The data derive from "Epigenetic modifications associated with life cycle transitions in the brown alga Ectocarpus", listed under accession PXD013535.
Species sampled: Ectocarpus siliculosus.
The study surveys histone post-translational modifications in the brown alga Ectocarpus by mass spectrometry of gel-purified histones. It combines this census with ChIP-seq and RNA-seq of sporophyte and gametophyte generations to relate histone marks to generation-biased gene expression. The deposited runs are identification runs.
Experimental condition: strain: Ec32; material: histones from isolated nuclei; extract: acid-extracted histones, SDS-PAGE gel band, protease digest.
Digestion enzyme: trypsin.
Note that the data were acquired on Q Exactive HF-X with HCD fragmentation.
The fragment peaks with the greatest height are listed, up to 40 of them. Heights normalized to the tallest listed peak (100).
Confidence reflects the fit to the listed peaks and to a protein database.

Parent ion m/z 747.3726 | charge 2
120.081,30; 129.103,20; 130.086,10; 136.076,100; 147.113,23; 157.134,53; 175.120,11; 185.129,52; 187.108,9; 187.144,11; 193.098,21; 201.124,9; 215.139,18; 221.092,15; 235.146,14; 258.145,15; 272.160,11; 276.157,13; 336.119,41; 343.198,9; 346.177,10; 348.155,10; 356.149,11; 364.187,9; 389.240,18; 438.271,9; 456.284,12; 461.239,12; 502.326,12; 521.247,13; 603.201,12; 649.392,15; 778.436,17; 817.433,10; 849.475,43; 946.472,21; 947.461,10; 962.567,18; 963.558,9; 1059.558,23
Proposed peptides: {"GYDVLEELEDALK": "99%"}
Mods: none
Monoisotopic mass: 1492.7297 Da
Share of listed intensity explained: 36%
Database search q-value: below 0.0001
Protein: Poly [ADP-ribose] polymerase (Esi_0142_0016, D7FK77)
Measured neutral mass: 1492.731 Da
Fragment assignments: 129.103 [y1-18] | 130.086 [y1-17] | 136.076 [Imm-Y] | 147.113 [y1] | 193.098 [a2] | 221.092 [b2] | 336.119 [b3] | 817.433 [y7] | 946.472 [y8] | 1059.558 [y9]
Probably mixed in: AIITGITGQDGSYLAEFLLEK [z=3] - 185.129 [b2] | 276.157 [y2] | 389.240 [y3] | 456.284 [b5] | 502.326 [y4] | 649.392 [y5] | 778.436 [y6] | 849.475 [y7]